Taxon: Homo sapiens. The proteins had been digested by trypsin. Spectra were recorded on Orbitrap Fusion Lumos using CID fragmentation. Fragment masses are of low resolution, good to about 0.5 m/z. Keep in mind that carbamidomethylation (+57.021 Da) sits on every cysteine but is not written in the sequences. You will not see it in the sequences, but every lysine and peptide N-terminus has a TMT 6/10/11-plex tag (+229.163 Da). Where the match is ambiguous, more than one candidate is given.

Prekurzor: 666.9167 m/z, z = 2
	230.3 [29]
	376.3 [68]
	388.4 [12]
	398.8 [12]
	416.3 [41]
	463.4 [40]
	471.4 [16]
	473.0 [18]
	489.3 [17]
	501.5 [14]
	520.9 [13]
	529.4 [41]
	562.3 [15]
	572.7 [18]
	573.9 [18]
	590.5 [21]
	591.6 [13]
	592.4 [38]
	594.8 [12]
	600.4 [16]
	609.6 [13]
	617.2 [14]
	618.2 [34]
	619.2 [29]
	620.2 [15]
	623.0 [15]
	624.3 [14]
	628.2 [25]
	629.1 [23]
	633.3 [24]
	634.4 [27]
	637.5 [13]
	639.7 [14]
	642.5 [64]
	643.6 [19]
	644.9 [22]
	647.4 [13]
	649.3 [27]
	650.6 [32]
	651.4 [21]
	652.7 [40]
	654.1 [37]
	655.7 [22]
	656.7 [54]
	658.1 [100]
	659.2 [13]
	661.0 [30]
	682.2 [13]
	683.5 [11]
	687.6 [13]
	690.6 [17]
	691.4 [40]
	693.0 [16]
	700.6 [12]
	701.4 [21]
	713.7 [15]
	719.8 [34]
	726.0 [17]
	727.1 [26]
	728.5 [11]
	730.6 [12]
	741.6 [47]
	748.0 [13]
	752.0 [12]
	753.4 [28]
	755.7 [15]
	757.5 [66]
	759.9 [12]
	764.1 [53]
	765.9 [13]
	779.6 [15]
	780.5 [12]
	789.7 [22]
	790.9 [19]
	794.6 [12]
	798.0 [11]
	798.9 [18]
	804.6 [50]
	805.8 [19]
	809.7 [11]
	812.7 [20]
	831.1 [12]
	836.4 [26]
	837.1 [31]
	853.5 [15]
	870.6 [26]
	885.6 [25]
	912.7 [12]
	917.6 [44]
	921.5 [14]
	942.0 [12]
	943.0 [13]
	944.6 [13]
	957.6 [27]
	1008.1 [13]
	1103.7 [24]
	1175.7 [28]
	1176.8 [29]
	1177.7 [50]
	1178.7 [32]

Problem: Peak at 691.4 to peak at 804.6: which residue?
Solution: Gap of 113.2 observed, consistent with residue mass 113.1 for leucine or isoleucine (L/I).

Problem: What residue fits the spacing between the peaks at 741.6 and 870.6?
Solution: The difference is 129.0, which corresponds to glutamate (E), residue mass 129.0.

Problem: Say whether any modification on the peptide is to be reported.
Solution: Negative.

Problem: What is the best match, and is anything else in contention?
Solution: WLLVESK - almost certain

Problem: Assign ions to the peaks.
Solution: y1 = 376.3, a1 = 388.4, b1 = 416.3, y2 = 463.4, a2 = 501.5, b2 = 529.4, y3 = 592.4, b3 = 642.5, b3 iso1 = 643.6, parent-H2O++ = 658.1, y4 = 691.4, b4 = 741.6, y5 = 804.6, b5 = 870.6, y6 = 917.6, b6 = 957.6

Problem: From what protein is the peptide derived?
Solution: von Willebrand factor A domain-containing protein 8 (VWA8, A3KMH1), residues 1280 to 1286.

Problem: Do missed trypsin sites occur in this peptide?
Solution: None were missed.

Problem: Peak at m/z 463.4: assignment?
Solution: The ion at m/z 463.4 is y2, corresponding to the last 2 residues (SK), charge 1+.

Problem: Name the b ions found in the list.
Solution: b1, b2, b3, b4, b5 and b6.